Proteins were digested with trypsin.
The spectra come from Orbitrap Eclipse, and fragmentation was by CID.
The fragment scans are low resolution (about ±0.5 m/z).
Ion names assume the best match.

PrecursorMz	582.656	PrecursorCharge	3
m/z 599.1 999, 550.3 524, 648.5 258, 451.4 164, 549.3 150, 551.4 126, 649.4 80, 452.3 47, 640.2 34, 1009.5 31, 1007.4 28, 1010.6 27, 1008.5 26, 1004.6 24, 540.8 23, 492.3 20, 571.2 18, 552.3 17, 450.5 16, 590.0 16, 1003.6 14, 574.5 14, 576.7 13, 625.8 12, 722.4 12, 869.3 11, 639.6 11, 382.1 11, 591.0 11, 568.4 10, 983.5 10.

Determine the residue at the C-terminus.
Lysine (K).

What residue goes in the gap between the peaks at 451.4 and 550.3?
Taking the difference yields 98.9, in agreement with valine (V), residue mass 99.1.

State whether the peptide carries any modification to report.
Modified: yes (a TMTpro tag on the N-terminus and a TMTpro tag on K11).

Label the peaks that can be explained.
y1 +K(tmtpro) at 451.4, y2 +V at 550.3, b5 at 722.4, b7²⁺ +FN at 492.3, b8²⁺ +N at 549.3, b9²⁺ +V at 599.1, b10²⁺ +V at 648.5, y1 M+1 at 452.3, y2 M+1 at 551.4

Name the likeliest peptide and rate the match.
(tmtpro)-AAGCDFNNVVK(tmtpro)
Match probability: 0.99
Next best: none found